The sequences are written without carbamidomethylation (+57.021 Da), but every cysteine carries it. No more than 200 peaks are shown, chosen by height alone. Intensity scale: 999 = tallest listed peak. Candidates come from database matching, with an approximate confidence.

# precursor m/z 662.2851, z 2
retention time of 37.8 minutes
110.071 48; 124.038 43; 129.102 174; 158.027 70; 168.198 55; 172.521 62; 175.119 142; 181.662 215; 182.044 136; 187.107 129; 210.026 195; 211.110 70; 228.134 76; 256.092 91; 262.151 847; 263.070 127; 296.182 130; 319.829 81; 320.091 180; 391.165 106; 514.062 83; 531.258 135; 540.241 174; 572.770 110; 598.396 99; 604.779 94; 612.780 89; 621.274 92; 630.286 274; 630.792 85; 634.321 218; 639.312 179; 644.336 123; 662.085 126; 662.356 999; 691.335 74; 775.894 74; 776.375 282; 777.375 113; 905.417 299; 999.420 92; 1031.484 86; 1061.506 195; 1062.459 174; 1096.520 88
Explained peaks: 175.119 -> y1+ | 262.151 -> y2+ | 540.241 -> y4+ | 639.312 -> y5+ | 776.375 -> y6+ | 905.417 -> y7+ | 1061.506 -> y9+ | 531.258 -> y9++ | 604.779 -> y10++ | 263.070 -> b2+ | 320.091 -> b3+ | 572.770 -> y10-CH4SO++ | 256.092 -> b3-CH4SO+ | 630.286 -> parent-CH4SO++ | 110.071 -> imm H | 630.792 -> parent-CH4SO++ iso1 | 777.375 -> y6+ iso1
Peptide: DM(+15.99)GVEHVYDSR
ID confidence: 0.99
Not ruled out: none
Mods: oxidation on M2; Formula: C54H82N16O21S; Theoretical neutral mass: 1322.5561 Da; Mass error: -0.4 ppm; Intensity explained: 46%; Bond coverage: 9 of 10; Residues whose order the peaks leave open: Y8-D9

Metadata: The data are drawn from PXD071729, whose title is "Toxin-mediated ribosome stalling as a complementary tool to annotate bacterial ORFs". Sample source (organism): Mycobacterium tuberculosis H37Rv. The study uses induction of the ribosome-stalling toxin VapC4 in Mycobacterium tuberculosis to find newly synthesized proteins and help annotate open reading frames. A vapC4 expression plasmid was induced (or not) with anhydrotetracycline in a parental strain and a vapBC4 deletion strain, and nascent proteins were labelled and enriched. Enzyme used for proteolysis: trypsin. Data acquired on Orbitrap Eclipse.